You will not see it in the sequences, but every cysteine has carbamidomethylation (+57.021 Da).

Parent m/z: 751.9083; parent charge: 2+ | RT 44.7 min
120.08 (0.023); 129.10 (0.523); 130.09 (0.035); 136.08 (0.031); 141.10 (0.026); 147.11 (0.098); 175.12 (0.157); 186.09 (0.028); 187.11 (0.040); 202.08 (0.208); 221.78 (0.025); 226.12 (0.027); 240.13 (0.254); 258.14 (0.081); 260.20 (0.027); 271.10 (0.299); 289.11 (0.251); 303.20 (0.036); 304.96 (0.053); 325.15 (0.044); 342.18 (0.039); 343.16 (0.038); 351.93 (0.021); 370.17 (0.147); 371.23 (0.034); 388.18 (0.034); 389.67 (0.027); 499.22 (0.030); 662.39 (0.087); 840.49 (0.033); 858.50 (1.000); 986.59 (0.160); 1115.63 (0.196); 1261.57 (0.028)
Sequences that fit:
#1 SNSVEKPVSSLLSR (0.99)
Mods: none
Molecular formula: C63H111N19O23
Calculated mass: 1501.8100 Da
Mass error: -5.3 ppm
Share of listed intensity explained: 68%
Cleavages seen: 6 of 13
Species: Mus musculus
Neutral mass: 1501.802 Da
Fragment ions: {"175.12": "y1", "662.39": "y6", "858.50": "y8", "1115.63": "y10", "202.08": "b2", "289.11": "b3", "388.18": "b4", "840.49": "y8-H2O", "271.10": "b3-H2O", "370.17": "b4-H2O", "499.22": "b5-H2O", "187.11": "internal-SV", "240.13": "internal-EK-H2O", "258.14": "internal-EK"}

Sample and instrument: Origin (species): Mus musculus. Cleaved with trypsin. For these measurements the instrument was Q Exactive HF and fragmentation was done by HCD.